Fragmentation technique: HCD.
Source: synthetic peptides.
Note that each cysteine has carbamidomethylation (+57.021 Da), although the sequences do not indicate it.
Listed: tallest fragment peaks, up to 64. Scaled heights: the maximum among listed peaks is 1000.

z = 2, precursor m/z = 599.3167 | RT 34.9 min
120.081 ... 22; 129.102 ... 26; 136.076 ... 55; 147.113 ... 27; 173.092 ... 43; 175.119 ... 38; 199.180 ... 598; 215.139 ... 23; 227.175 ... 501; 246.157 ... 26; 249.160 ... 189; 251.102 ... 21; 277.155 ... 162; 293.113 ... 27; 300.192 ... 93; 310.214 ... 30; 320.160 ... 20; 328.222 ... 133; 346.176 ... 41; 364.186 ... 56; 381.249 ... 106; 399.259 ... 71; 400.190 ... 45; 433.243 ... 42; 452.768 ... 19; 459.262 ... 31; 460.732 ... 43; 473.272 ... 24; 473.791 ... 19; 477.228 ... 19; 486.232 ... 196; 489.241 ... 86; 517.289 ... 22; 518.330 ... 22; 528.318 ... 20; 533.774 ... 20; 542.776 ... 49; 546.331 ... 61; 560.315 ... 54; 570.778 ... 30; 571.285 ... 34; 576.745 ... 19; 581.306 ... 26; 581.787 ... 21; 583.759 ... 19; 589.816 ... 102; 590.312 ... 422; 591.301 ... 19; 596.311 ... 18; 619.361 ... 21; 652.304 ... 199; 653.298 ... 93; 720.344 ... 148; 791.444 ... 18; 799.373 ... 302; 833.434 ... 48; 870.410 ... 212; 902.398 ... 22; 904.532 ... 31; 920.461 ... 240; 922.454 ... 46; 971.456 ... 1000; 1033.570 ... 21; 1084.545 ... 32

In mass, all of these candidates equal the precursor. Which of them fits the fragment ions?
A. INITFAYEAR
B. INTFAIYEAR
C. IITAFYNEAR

Option C: IITAFYNEAR. Totals of matched b and y ions: 4 for A, 4 for B and 15 for C.

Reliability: confident
Marked peaks:
m/z 120.081: F immonium
m/z 136.076: Y immonium
m/z 173.092: int(TA)
m/z 175.119: y1
m/z 199.180: a2
m/z 215.139: int(IT)
m/z 227.175: b2
m/z 246.157: y2
m/z 310.214: b3-H2O
m/z 320.160: int(TAF)
m/z 328.222: b3
m/z 381.249: b4-H2O
m/z 399.259: b4
m/z 400.190: y6++
m/z 433.243: int(ITAF)
m/z 477.228: y8-H2O++
m/z 486.232: y8++
m/z 489.241: y4
m/z 518.330: a5
m/z 528.318: b5-H2O
m/z 533.774: y9-H2O++
m/z 542.776: y9++
m/z 546.331: b5
m/z 590.312: prec-H2O++
m/z 652.304: y5
m/z 799.373: y6
m/z 870.410: y7
m/z 971.456: y8
m/z 1084.545: y9